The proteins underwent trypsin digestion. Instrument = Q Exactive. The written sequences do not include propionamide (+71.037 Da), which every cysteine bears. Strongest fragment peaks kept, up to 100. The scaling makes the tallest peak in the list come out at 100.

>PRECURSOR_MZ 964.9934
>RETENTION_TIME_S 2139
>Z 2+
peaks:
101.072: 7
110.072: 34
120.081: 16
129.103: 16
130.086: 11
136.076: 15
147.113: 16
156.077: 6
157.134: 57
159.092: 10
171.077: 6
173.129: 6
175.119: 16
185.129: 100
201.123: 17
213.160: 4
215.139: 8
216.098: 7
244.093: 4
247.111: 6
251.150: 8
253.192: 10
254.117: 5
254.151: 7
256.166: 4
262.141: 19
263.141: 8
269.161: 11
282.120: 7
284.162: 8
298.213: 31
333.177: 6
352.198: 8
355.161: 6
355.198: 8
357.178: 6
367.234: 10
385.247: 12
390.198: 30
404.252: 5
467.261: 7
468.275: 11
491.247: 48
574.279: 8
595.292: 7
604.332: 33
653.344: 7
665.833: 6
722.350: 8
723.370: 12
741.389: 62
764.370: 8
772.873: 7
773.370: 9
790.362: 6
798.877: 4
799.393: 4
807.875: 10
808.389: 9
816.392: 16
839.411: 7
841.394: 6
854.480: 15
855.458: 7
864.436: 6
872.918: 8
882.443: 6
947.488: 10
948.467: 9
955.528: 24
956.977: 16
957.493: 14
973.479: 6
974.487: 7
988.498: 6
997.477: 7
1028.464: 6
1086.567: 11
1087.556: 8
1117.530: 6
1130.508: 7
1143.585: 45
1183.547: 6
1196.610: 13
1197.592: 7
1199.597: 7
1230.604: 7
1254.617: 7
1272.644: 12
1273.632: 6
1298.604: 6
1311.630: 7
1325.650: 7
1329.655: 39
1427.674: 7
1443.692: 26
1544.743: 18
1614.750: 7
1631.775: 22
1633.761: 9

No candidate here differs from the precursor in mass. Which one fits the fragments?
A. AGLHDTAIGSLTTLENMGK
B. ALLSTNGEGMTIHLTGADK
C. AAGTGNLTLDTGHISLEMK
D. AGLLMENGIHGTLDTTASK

The answer is B, ALLSTNGEGMTIHLTGADK. Matched b and y fragment ions: 2 for A, 22 for B, 1 for C and 4 for D.

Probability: 99%
Fragment assignments: 185.129 b2, 741.389 y7, 157.134 a2, 491.247 y5, 1143.585 y11, 1329.655 y13, 110.072 imm(H), 604.332 y6, 298.213 b3, 390.198 y4, 1443.692 y14, 955.528 y9, 1631.775 y16, 262.141 y2, 1544.743 y15, 201.123 int(LS), 147.113 y1, 129.103 y1-H2O, 816.392 y16++, 854.480 y8, 385.247 b4, 130.086 y1-NH3, 1086.567 y10, 807.875 y16-NH3++, 367.234 b4-H2O, 773.370 y15++ isotope, 251.150 int(IH), 215.139 int(TI), 352.198 int(TIH), 722.350 y14++, 216.098 int(TN), 1311.630 y13-H2O, 1254.617 y12-H2O, 1614.750 y16-NH3, 1325.650 b13, 772.873 y15++, 173.129 int(LS-CO), 333.177 y3, 244.093 int(GEG)